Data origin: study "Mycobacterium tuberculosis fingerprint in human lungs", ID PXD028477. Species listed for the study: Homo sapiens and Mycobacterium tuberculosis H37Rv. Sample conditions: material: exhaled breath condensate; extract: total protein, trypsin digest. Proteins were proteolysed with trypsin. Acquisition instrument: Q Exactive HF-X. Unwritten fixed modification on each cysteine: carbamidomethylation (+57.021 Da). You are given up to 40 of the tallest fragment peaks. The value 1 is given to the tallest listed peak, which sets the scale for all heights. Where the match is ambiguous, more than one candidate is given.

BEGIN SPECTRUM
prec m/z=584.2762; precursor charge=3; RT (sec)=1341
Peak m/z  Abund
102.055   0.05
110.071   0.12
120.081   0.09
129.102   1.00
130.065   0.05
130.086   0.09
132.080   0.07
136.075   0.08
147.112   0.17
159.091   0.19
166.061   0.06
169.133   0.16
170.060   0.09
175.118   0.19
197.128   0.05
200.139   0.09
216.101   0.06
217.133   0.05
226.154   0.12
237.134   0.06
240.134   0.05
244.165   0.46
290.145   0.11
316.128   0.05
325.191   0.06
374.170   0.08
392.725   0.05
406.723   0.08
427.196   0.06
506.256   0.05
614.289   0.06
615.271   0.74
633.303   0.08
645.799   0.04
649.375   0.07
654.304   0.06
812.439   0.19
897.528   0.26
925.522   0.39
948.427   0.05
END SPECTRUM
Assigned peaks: 102.055: Imm-E; 110.071: Imm-H; 120.081: Imm-F; 159.091: Imm-W; 175.118: y1; 316.128: b2; 427.196: b3-NH3; 506.256: y4; 614.289: b9-H2O^2; 645.799: y10-NH3^2; 654.304: y10^2
Peptide candidates:
1. WEKPFEM(diox)KHTTER (very weak)
Observed mass: 1749.807 Da